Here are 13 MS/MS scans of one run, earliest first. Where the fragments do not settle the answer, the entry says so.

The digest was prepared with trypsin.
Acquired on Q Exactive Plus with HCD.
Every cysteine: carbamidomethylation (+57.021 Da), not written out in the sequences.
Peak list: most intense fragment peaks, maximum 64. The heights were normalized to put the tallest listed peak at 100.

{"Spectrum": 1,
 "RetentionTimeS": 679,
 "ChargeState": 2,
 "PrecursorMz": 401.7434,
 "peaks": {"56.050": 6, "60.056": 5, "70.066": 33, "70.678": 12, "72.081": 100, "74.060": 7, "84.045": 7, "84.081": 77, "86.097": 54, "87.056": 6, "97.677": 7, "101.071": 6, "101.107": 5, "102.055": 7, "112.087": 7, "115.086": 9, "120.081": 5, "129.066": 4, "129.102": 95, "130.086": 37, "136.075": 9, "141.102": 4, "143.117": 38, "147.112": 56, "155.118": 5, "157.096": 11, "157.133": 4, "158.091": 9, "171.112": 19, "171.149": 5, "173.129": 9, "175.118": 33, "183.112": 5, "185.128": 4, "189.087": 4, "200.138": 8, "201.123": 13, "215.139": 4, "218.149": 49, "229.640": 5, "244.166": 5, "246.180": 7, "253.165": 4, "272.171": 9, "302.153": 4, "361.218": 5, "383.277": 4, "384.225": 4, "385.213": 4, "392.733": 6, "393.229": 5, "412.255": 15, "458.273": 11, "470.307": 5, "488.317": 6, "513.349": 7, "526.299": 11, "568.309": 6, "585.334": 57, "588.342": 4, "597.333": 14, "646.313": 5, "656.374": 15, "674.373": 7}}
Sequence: RLISN(+0.98)AK
Conf.: 98%
Modified residues: deamidation on N5; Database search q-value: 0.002
Assignments: 129.10 (y1-H2O), 84.08 (immonium K-NH3), 585.33 (b5), 147.11 (y1), 86.10 (immonium L/I), 218.15 (y2), 130.09 (y1-NH3), 656.37 (b6), 201.12 (y2-NH3), 200.14 (y2-H2O), 112.09 (immonium R-NH3), 568.31 (b5-NH3), 392.73 (precursor-H2O++), 101.11 (immonium K), 470.31 (b4), 393.23 (precursor-NH3++), 383.28 (b3), 253.17 (b2-NH3)

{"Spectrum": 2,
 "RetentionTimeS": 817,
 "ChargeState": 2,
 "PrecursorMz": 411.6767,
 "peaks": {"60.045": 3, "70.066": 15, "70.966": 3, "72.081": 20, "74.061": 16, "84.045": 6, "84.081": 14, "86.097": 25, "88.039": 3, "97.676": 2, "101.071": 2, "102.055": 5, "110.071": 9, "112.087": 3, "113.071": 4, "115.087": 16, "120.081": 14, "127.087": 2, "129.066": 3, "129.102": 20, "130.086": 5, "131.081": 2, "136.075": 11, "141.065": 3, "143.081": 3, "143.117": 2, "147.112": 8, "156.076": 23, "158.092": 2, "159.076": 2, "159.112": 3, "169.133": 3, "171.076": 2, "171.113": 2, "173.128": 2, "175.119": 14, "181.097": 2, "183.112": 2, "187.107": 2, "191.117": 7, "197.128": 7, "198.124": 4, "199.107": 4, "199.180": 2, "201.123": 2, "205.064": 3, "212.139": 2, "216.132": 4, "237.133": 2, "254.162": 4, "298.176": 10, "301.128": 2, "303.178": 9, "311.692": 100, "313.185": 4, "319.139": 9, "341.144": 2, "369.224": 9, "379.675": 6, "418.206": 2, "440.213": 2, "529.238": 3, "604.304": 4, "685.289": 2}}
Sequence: M(+15.99)GAEVYH
Conf.: 45%
Alternative assignments: something unlisted (55%)
Assignments: 156.08 (y1), 72.08 (immonium V), 136.08 (immonium Y), 110.07 (immonium H), 319.14 (y2), 84.05 (immonium E-H2O), 379.68 (precursor-CH4SO++), 102.06 (immonium E), 529.24 (y4-H2O), 141.07 (b2-CH4SO), 205.06 (b2), 418.21 (y3), 440.21 (b5-CH4SO), 341.14 (b4-CH4SO), 301.13 (y2-H2O)

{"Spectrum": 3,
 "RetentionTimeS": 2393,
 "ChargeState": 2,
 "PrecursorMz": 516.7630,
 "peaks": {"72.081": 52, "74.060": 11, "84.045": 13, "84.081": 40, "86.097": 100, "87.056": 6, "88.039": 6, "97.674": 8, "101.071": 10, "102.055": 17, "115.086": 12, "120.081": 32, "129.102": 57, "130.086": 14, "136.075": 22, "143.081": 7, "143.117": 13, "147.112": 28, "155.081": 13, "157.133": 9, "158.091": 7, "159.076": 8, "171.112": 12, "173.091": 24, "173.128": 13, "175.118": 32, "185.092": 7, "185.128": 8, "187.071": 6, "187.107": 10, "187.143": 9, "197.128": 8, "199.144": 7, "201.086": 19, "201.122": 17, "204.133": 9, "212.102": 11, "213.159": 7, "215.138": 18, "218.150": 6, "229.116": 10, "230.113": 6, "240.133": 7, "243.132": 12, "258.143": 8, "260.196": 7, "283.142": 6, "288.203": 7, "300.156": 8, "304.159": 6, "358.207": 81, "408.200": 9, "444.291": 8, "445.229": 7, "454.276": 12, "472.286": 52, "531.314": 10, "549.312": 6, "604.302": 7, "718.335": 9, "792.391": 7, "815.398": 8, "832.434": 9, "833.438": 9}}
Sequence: unidentified

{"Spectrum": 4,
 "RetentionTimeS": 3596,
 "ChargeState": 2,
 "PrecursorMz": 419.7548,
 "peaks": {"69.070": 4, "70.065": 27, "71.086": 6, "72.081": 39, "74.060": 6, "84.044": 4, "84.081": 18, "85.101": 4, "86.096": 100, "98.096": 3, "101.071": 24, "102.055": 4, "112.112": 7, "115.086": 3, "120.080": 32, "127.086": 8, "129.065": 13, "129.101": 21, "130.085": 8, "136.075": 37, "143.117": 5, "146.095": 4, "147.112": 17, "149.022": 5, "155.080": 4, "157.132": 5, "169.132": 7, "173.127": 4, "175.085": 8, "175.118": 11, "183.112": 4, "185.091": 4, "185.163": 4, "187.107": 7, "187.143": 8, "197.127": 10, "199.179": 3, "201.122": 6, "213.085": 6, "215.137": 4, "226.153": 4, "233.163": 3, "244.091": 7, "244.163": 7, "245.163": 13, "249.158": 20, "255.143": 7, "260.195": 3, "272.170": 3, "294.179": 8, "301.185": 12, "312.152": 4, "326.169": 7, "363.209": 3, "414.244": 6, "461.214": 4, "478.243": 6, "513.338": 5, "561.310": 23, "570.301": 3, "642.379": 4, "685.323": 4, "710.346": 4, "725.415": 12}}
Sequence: no reliable match

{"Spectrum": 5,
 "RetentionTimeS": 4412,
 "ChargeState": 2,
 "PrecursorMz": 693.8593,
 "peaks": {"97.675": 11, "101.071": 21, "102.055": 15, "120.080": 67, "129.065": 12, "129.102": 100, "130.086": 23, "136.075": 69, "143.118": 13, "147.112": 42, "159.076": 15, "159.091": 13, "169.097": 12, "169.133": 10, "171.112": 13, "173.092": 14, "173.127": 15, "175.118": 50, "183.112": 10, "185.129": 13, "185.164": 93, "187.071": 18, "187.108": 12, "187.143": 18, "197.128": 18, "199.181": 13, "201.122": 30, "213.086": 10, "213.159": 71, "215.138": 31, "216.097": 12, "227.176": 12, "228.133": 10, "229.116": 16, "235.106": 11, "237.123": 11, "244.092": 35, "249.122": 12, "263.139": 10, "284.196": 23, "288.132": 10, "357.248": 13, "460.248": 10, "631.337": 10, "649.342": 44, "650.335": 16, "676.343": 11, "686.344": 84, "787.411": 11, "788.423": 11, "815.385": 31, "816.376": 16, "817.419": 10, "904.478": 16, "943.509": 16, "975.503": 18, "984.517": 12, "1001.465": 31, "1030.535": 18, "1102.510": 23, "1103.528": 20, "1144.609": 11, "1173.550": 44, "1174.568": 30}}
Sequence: VIATWEPEEGVR selected as M+1
Conf.: 90%
Modified residues: none
Assignments: 185.16 (a2), 686.34 (y6), 213.16 (b2), 175.12 (y1), 1173.55 (y10), 1001.47 (y8), 815.39 (y7), 1102.51 (y9), 284.20 (b3), 102.06 (immonium E), 159.09 (immonium W), 460.25 (y4)

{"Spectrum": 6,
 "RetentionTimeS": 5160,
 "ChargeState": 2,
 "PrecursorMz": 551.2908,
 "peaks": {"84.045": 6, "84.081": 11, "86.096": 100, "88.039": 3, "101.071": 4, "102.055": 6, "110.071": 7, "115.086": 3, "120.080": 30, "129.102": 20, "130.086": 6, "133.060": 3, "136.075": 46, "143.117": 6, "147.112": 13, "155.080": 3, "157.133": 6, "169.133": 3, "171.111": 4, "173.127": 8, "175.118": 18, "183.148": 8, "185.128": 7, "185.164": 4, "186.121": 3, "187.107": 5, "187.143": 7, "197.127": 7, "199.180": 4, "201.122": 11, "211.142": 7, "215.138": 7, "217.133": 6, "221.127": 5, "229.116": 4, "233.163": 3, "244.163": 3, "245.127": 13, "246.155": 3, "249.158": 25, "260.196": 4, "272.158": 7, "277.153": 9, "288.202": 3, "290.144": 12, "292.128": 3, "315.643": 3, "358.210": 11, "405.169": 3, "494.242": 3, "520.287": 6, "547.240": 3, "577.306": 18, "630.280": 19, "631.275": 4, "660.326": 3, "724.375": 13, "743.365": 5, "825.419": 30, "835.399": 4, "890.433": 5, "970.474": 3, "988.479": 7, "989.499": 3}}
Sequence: LPFLPQDDR selected as M+1
Conf.: 99%
Modified residues: none; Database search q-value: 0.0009
Assignments: 86.10 (immonium L/I), 120.08 (immonium F), 630.28 (y5), 175.12 (y1), 290.14 (y2), 358.21 (b3), 183.15 (a2), 211.14 (b2), 84.05 (immonium Q-NH3), 890.43 (y7), 743.37 (y6), 101.07 (immonium Q), 405.17 (y3), 315.64 (y5++), 494.24 (y8++), 88.04 (immonium D)

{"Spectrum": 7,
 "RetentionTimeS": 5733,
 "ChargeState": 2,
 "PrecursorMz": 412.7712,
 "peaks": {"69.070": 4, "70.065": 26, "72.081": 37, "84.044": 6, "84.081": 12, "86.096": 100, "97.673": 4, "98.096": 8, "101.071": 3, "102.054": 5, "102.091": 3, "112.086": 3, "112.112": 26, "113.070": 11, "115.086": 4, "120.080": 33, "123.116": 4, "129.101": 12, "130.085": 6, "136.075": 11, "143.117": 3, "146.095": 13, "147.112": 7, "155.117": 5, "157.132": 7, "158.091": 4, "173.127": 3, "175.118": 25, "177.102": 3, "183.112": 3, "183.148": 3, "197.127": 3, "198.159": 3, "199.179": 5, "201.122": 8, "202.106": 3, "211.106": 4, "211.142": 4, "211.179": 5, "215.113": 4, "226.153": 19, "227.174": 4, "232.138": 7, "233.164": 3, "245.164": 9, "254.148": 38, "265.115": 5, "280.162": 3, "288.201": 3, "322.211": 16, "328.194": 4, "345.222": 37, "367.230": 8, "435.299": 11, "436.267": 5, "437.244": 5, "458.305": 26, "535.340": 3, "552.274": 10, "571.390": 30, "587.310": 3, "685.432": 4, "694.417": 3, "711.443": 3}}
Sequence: (+26.02)-INLIIGR
Conf.: 85%
Alternative assignments: something unlisted (15%)
Modified residues: an acetaldehyde adduct on the N-terminus; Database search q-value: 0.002
Assignments: 86.10 (immonium L/I), 254.15 (b2), 345.22 (y3), 571.39 (y5), 112.11 (a1), 458.31 (y4), 175.12 (y1), 226.15 (a2), 367.23 (b3), 232.14 (y2), 199.18 (LI-CO internal), 158.09 (y1-NH3), 328.19 (y3-NH3), 227.17 (LI internal), 215.11 (y2-NH3), 685.43 (y6), 112.09 (immonium R-NH3)

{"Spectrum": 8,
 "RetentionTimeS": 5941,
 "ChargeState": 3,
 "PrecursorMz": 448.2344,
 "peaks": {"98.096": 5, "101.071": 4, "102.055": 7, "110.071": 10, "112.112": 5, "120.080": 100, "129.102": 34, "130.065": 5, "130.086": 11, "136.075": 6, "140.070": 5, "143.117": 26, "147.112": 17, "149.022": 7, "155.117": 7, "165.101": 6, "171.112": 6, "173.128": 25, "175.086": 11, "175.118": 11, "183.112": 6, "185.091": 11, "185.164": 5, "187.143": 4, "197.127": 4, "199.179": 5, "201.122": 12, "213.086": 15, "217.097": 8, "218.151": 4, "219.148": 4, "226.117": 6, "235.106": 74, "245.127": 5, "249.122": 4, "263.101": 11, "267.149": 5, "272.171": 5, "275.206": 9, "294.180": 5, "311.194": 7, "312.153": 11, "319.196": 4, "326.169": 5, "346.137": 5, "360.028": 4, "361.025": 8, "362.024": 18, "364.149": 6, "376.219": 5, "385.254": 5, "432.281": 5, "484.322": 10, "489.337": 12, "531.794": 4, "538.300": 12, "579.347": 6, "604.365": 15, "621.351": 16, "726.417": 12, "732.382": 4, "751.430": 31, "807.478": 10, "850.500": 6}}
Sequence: N(+0.98)FETVFN(+0.98)TLKK
Conf.: 95%
Modified residues: deamidation on N1 and deamidation on N7; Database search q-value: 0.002
Assignments: 120.08 (immonium F), 235.11 (a2), 129.10 (y1-H2O), 751.43 (y6), 173.13 (TV-CO internal), 147.11 (y1), 604.37 (y5), 201.12 (TV internal), 489.34 (y4), 130.09 (y1-NH3), 263.10 (b2), 275.21 (y2), 102.06 (immonium E), 364.15 (a3), 850.50 (y7), 183.11 (TV-H2O internal), 376.22 (y6++), 531.79 (y9-H2O++)

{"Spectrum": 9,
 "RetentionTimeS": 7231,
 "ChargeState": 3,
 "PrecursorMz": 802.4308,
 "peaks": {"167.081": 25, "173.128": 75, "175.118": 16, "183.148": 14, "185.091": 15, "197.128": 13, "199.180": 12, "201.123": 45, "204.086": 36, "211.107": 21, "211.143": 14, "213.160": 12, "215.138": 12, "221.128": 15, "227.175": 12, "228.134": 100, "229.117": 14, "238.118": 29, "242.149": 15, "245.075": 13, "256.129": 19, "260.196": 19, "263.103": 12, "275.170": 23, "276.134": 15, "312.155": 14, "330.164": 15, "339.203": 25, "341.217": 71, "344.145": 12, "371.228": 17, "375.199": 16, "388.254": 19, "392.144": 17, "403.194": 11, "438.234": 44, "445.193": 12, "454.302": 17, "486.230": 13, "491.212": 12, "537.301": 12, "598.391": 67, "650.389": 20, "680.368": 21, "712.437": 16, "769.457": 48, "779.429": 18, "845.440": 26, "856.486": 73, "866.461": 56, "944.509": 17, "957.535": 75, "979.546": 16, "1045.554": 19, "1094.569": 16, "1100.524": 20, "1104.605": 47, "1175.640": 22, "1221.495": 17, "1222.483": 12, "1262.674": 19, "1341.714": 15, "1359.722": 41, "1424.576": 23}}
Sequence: not identified

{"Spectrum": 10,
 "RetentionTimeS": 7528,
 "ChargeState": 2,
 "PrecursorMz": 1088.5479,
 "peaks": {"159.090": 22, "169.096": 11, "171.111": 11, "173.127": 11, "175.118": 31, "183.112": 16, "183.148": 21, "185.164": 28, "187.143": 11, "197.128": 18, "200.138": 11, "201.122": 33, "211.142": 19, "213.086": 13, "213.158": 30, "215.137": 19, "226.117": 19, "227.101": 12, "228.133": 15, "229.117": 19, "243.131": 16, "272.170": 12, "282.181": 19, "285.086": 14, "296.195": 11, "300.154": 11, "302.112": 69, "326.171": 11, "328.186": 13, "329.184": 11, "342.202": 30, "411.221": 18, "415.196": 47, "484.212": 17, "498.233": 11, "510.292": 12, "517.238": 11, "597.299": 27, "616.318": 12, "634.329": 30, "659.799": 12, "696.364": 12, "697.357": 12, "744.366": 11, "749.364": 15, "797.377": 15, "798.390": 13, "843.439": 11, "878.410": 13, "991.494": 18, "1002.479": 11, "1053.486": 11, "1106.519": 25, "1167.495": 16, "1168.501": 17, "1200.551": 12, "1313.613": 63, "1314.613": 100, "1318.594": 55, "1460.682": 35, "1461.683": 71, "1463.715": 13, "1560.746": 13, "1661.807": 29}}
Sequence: WDLVTVFPQSGFYCVLDK selected as M+2
Conf.: 85%
Alternative assignments: WDLVTVFPQ(+0.98)SGFYCVLDK selected as M+1 (5%)
A deamidated peptide is hard to tell from a heavier isotope of the unmodified one.
Modified residues: only the fixed ones; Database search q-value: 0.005
Assignments for the first candidate: 1314.61 (y11 isotope), 1461.68 (y12 isotope), 302.11 (b2), 1313.61 (y11), 415.20 (b3), 1460.68 (y12), 597.30 (b5-H2O), 159.09 (immonium W), 797.38 (y6), 328.19 (DLV internal), 696.36 (b6-H2O), 843.44 (b7-H2O), 517.24 (PQSGF internal)

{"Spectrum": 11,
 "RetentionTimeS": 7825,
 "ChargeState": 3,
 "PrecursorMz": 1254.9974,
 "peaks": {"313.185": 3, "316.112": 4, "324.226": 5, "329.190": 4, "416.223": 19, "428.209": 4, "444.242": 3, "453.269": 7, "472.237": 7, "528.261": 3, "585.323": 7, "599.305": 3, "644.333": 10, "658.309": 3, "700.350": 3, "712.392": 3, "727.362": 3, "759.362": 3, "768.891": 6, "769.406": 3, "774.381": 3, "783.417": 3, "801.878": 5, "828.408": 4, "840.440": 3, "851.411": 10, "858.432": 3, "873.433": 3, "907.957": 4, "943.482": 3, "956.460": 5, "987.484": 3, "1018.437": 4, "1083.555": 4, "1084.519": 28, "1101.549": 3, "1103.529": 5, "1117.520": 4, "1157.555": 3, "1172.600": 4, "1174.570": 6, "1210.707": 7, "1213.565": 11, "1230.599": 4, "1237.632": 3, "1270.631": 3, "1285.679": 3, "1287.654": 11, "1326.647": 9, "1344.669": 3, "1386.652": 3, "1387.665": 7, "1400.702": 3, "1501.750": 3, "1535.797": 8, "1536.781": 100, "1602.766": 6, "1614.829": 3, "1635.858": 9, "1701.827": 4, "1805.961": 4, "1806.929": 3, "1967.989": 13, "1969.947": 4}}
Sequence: GISDVLDQQFALGEEVLAAGLVPIIEPEVDIN(+0.98)SPGR selected as M+1
Conf.: 90%
Modified residues: deamidation on N32
Assignments: 1536.78 (y14), 1084.52 (y10), 416.22 (y4), 1213.57 (y11), 1287.65 (b12), 644.33 (y6), 1326.65 (y12), 1635.86 (y15), 585.32 (b6), 472.24 (b5), 453.27 (PIIE internal), 1174.57 (b11), 768.89 (y14++), 1602.77 (b15), 1103.53 (b10), 956.46 (b9), 324.23 (PII internal), 828.41 (b8), 1701.83 (b16), 329.19 (y3), 316.11 (GEE internal), 1805.96 (y17), 759.36 (y7), 858.43 (y8), 1285.68 (y25-H2O++), 444.24 (a5), 313.19 (LAAG internal), 1157.56 (b11-NH3), 1344.67 (b13), 700.35 (b7), 987.48 (y9), 1270.63 (b12-NH3)

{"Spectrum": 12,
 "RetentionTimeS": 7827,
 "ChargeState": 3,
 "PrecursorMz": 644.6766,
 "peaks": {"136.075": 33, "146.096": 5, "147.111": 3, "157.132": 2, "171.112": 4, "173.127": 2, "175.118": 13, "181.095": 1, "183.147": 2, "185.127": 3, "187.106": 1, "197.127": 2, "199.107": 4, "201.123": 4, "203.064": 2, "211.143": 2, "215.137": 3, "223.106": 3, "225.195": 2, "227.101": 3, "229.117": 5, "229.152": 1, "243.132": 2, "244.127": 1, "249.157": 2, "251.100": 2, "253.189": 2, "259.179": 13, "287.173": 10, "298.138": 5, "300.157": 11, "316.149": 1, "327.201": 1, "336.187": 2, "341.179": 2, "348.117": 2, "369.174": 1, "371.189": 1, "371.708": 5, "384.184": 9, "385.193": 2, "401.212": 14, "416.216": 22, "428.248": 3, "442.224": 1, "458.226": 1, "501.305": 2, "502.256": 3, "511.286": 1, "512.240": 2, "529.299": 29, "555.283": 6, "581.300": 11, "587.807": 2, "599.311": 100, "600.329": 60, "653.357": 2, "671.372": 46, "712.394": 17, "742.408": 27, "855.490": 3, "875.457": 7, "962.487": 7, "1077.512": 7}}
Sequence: (+26.02)-IFELAAALDSYIPTPER
Conf.: 90%
Modified residues: an acetaldehyde adduct on the N-terminus; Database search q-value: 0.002
Assignments: 599.31 (y5), 671.37 (b6), 136.08 (immonium Y), 529.30 (b4), 742.41 (b7), 416.22 (b3), 712.39 (y6), 401.21 (y3), 175.12 (y1), 259.18 (a2), 300.16 (y5++), 581.30 (y5-H2O), 287.17 (b2), 384.18 (y3-NH3), 962.49 (y8), 1077.51 (y9), 875.46 (y7), 298.14 (LDS-H2O internal), 229.12 (LD internal), 199.11 (PT internal), 201.12 (LD-CO internal), 171.11 (PT-CO internal), 502.26 (y4), 223.11 (SY-CO internal), 855.49 (b8), 227.10 (PE internal), 215.14 (EL-CO internal), 185.13 (LA internal), 157.13 (LA-CO internal), 501.31 (a4), 251.10 (SY internal), 211.14 (IP internal), 653.36 (b6-H2O), 183.15 (IP-CO internal), 203.06 (DS internal), 243.13 (EL internal), 371.19 (AALD internal), 316.15 (LDS internal), 511.29 (b4-H2O), 181.10 (PT-H2O internal), 327.20 (LAAA internal)

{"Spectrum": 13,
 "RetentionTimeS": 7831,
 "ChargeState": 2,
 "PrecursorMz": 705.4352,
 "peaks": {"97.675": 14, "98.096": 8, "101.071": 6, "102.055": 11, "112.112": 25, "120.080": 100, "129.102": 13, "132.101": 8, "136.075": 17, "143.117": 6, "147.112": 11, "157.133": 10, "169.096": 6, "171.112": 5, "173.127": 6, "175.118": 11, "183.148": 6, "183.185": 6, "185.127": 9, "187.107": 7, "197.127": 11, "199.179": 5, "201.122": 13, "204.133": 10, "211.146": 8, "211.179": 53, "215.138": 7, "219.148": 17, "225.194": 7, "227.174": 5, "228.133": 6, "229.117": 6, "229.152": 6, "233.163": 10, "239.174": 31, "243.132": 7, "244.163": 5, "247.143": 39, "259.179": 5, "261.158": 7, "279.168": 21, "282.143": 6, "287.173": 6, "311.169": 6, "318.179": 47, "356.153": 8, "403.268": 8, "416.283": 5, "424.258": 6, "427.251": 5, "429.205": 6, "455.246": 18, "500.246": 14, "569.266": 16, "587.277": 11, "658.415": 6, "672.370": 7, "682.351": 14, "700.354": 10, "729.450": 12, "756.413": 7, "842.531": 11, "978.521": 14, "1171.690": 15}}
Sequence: (+26.02)-VLTDLIALELVGK
Conf.: 85%
Alternative assignments: something unlisted (15%)
Modified residues: an acetaldehyde adduct on the N-terminus; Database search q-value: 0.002
Assignments: 211.18 (a2), 239.17 (b2), 455.25 (b4), 1171.69 (y11), 129.10 (y1-H2O), 729.45 (y7), 842.53 (y8), 102.06 (immonium E), 147.11 (y1), 204.13 (y2), 98.10 (a1), 187.11 (y2-NH3), 658.42 (y6), 427.25 (a4), 416.28 (y4)